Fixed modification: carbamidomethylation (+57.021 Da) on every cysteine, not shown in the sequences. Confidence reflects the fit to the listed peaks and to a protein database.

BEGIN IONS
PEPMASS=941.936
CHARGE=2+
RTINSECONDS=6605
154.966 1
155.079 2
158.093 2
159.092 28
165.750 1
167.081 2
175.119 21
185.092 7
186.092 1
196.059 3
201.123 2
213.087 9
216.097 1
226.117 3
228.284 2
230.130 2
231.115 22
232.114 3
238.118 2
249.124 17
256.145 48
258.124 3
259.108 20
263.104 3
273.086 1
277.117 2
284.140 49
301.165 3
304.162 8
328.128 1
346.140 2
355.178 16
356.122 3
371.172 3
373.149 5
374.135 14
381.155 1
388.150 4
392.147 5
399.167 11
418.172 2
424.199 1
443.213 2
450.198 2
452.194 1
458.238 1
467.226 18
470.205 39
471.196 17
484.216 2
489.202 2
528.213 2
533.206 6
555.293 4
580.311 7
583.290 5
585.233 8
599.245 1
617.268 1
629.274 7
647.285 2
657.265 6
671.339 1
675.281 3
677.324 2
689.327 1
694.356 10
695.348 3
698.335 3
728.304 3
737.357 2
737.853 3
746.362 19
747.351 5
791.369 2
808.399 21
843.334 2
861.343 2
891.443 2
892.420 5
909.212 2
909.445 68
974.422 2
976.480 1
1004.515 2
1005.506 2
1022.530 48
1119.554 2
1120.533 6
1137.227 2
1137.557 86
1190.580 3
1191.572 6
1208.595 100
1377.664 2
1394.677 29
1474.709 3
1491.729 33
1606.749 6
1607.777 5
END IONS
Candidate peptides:
1) EFDPWADITNNLYER [almost certain, 99%]
Modified residues: none
Chemical formula: C85H119N21O28
Calculated monoisotopic mass: 1881.8533 Da
From protein: Chitinase-related protein 1 (BmChiR1, Q9BLI6)
Position in protein: 685-699
Organism: Bombyx mori
Measured neutral mass: 1881.857 Da
Residues whose order the peaks leave open: E1-F2
Ions assigned: 158.093 [y1-NH3] | 159.092 [imm(W)] | 175.119 [y1] | 185.092 [internal DP-CO] | 213.087 [internal DP] | 216.097 [internal TN] | 230.130 [internal WA-CO] | 249.124 [a2] | 256.145 [internal PW-CO] | 258.124 [internal WA] | 259.108 [b2-H2O] | 263.104 [internal FD] | 277.117 [b2] | 284.140 [internal PW] | 304.162 [y2] | 355.178 [internal PWA] | 373.149 [internal WAD] | 374.135 [b3-H2O] | 392.147 [b3] | 399.167 [internal DPW] | 450.198 [y3-NH3] | 467.226 [y3] | 470.205 [internal DPWA] | 489.202 [b4] | 580.311 [y4] | 583.290 [internal PWADI] | 647.285 [a5] | 657.265 [b5-H2O] | 675.281 [b5] | 677.324 [y5-NH3] | 689.327 [y11-NH3++] | 694.356 [y5] | 728.304 [b6-H2O] | 737.357 [y12-H2O++] | 737.853 [y12-NH3++] | 746.362 [y12++] | 791.369 [y6-NH3] | 808.399 [y6] | 843.334 [b7-H2O] | 861.343 [b7] | 891.443 [y7-H2O] | 892.420 [y7-NH3] | 909.445 [y7] | 974.422 [b8] | 1004.515 [y8-H2O] | 1005.506 [y8-NH3] | 1022.530 [y8] | 1119.554 [y9-H2O] | 1120.533 [y9-NH3] | 1137.557 [y9] | 1190.580 [y10-H2O] | 1191.572 [y10-NH3] | 1208.595 [y10] | 1394.677 [y11] | 1474.709 [y12-NH3] | 1491.729 [y12] | 1606.749 [y13]

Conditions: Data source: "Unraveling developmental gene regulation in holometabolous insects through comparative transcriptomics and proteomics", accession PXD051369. The biological material was derived from Bombyx mori. Sample details: material: whole animal; time: pupa, day 3 post-pupation; stage: pupa. Peptides were generated by digestion with trypsin. Fragmentation was carried out by HCD, with Orbitrap Exploris 480 as the instrument.